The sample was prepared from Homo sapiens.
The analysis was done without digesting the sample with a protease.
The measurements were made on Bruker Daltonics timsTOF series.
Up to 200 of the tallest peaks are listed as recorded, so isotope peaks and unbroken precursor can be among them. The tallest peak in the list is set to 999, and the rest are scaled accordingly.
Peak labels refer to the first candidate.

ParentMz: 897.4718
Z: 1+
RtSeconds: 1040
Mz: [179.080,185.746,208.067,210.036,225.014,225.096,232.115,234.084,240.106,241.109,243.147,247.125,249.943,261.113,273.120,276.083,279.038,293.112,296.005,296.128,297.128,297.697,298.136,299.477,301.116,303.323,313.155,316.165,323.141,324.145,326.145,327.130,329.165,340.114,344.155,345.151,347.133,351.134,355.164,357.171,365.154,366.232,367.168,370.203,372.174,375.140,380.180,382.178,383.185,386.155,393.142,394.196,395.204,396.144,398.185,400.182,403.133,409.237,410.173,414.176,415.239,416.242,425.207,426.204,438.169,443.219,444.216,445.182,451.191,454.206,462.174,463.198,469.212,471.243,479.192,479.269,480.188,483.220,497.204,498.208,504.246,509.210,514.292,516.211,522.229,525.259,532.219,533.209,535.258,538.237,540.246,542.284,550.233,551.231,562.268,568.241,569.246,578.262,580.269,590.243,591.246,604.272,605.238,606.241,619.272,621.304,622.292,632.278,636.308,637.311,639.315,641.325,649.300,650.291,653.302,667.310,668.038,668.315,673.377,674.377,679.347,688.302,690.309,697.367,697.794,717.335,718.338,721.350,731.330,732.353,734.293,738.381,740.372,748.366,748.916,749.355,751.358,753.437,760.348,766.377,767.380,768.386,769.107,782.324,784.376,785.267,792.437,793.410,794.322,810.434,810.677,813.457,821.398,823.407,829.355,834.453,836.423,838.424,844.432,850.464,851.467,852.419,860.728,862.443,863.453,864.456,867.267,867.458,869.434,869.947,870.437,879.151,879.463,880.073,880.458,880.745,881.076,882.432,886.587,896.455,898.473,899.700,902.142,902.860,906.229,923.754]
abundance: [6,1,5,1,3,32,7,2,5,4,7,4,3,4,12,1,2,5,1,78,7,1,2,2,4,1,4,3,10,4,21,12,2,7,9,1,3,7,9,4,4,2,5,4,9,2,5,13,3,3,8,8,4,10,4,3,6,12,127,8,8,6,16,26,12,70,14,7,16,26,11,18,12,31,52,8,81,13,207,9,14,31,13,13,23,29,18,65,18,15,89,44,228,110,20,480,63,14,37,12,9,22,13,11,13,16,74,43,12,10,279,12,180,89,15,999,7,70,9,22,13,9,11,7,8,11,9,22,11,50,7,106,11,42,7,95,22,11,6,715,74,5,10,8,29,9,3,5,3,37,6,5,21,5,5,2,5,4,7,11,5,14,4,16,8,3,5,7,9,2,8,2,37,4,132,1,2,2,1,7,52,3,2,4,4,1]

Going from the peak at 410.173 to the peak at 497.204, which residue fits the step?
Between the peaks lies a gap of 87.031, matching serine (S), for which the residue mass is 87.032.

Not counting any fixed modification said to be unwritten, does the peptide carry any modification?
No.

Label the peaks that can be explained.
y7+: 673.377
y8+: 810.434
b2+: 225.096
b3+: 296.128
b4+: 410.173
b5+: 497.204
b6+: 568.241
b7+: 667.310
b8+: 766.377
y8-H2O+: 792.437
y8-NH3+: 793.410
b4-NH3+: 393.142
b5-H2O+: 479.192
b6-H2O+: 550.233
b7-H2O+: 649.300
b7-NH3+: 650.291
b8-H2O+: 748.366
b8-NH3+: 749.355
a4+: 382.178
a5+: 469.212
a6+: 540.246
a7+: 639.315
a8+: 738.381
precursor-H2O+: 879.463
internal-ANS: 273.120
internal-HAN: 323.141
internal-ANSA: 344.155
b3+ 13C: 297.128
b3+ 13C2: 298.136
internal-HAN 13C: 324.145
a4+ 13C: 383.185
b5+ 13C: 498.208
b6-H2O+ 13C: 551.231
b6+ 13C: 569.246
b7+ 13C: 668.315
b8+ 13C: 767.380
b8+ 13C2: 768.386

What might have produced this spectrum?
SHANSAVVL, 0.99

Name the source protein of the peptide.
AP-1 complex subunit beta-1 (AP1B1, Q10567), residues 249 to 257; it is shared, with other genes numbering 1.

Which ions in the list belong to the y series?
y7 and y8.

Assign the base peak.
The identity of the m/z 667.310 peak is b7+: the first 7 residues (SHANSAV), charge 1+.

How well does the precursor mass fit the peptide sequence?
The calculated m/z is 897.4789, so the error is -7.9 ppm.